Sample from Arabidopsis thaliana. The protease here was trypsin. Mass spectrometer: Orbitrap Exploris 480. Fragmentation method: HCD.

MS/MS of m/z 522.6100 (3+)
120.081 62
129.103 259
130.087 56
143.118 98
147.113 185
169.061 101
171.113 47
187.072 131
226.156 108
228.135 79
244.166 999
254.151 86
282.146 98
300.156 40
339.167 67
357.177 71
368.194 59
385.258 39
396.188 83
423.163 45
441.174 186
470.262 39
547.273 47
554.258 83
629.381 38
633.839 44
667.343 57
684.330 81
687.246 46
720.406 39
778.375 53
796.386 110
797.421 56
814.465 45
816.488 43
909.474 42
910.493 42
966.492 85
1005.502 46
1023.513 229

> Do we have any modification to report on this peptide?
Modifications to report: none.

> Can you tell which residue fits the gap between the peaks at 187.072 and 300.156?
The residue matching the gap of 113.084 is leucine or isoleucine (L/I), residue mass 113.084.

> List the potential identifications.
EGLGGLELLHTSDPK
How sure: firm, 99%

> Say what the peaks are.
147.113,y1
244.166,y2
547.273,y5
684.330,y6
797.421,y7
910.493,y8
633.839,y12^2
187.072,b2
300.156,b3
357.177,b4
129.103,y1-H2O
130.087,y1-NH3
226.156,y2-H2O
169.061,b2-H2O
282.146,b3-H2O
339.167,b4-H2O
396.188,b5-H2O
143.118,int GL-CO
171.113,int GL
228.135,int GLG
441.174,int HTSD